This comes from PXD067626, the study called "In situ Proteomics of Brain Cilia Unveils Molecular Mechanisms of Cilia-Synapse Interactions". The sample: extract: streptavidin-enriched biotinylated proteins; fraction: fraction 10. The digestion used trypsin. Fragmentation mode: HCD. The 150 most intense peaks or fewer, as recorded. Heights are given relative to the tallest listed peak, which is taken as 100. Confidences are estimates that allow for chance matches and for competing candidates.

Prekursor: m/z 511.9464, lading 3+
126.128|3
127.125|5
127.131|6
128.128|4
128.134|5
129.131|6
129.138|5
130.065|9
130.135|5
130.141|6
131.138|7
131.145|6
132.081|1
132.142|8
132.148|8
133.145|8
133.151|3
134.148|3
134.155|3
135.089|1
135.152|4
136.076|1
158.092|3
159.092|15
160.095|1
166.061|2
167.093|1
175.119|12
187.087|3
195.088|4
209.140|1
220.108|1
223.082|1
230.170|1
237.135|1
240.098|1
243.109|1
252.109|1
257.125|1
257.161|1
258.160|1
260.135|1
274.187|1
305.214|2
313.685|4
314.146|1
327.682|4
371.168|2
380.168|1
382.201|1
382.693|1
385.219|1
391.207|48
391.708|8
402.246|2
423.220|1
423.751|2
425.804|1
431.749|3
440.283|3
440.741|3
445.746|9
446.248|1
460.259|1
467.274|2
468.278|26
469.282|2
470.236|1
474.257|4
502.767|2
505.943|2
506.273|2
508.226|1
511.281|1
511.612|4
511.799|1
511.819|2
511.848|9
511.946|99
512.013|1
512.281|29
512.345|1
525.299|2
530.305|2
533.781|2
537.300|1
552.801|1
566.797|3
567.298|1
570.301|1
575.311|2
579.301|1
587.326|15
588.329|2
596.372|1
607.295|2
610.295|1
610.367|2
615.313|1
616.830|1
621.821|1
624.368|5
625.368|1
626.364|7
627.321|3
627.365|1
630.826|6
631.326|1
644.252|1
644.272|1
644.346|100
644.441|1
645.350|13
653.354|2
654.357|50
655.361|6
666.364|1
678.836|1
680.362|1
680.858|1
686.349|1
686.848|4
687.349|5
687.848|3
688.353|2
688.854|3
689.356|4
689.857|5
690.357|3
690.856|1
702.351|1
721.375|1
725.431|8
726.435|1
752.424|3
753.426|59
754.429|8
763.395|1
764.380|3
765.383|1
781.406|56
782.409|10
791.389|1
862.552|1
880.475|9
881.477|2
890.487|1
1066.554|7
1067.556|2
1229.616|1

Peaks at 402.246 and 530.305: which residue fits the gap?
The gap is 128.059, which matches glutamine (Q), residue mass 128.059.

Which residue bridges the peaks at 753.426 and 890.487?
The two peaks differ by 137.061; this matches histidine (H), residue mass 137.059.

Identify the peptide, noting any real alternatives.
[TMTpro]-YWVHGGQQVR
Estimated probability: 0.99

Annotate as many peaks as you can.
644.346 is y6, 511.946 is precursor+++, 753.426 is b3, 781.406 is y7, 654.357 is b2, 391.207 is y7++, 512.281 is precursor+++ isotope, 468.278 is b1, 159.092 is Imm-W, 587.326 is y5, 645.350 is y6 isotope, 175.119 is y1, 782.409 is y7 isotope, 880.475 is y8, 445.746 is b4++, 132.148 is reporter ion, 132.142 is reporter ion, 725.431 is a3, 754.429 is b3 isotope, 391.708 is y7++ isotope, 133.145 is reporter ion, 1066.554 is y9, 131.138 is reporter ion, 626.364 is a2, 130.141 is reporter ion, 131.145 is reporter ion, 127.131 is reporter ion, 655.361 is b2 isotope, 129.131 is reporter ion, 630.826 is b8++, 130.135 is reporter ion, 127.125 is reporter ion, 128.134 is reporter ion, 129.138 is reporter ion, 128.128 is reporter ion, 474.257 is b5++, 195.088 is internal HG, 135.152 is reporter ion, 566.797 is b7++, 764.380 is y7-NH3, 126.128 is reporter ion, 134.148 is reporter ion, 440.283 is a1, 134.155 is reporter ion, 133.151 is reporter ion, 158.092 is y1-NH3, 627.321 is y6-NH3, 440.741 is y8++, 533.781 is y9++, 530.305 is y4, 1067.556 is y9 isotope, 881.477 is y8 isotope, 506.273 is precursor-NH3+++, 402.246 is y3, 588.329 is y5 isotope, 502.767 is b6++, 469.282 is b1 isotope, 305.214 is tag ion, 505.943 is precursor-H2O+++, 371.168 is internal GGQQ, 136.076 is Imm-Y, 274.187 is y2, 680.362 is b9++, 446.248 is b4++ isotope, 237.135 is internal VH, 631.326 is b8++ isotope, 567.298 is b7++ isotope, 243.109 is internal GGQ, 726.435 is a3 isotope, 627.365 is a2 isotope, 382.693 is y7-NH3++, 257.161 is y2-NH3, 380.168 is internal HGGQ, 621.821 is b8-H2O++, 167.093 is internal HG-CO, 160.095 is Imm-W isotope, 890.487 is b4, 385.219 is y3-NH3, 765.383 is y7-NH3 isotope, 570.301 is y5-NH3, 314.146 is internal GQQ, 252.109 is internal HGG, 680.858 is b9++ isotope, 209.140 is internal VH-CO, 257.125 is internal QQ

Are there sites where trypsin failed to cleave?
There are none.

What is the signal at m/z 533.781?
You are looking at y9++ at m/z 533.781, which corresponds to the last 9 residues (WVHGGQQVR), charge 2+.

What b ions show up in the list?
b1, b2, b3, b4, b5, b6, b7, b8 and b9.

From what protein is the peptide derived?
Biotin--protein ligase (Hlcs, Q920N2), residues 662 to 671.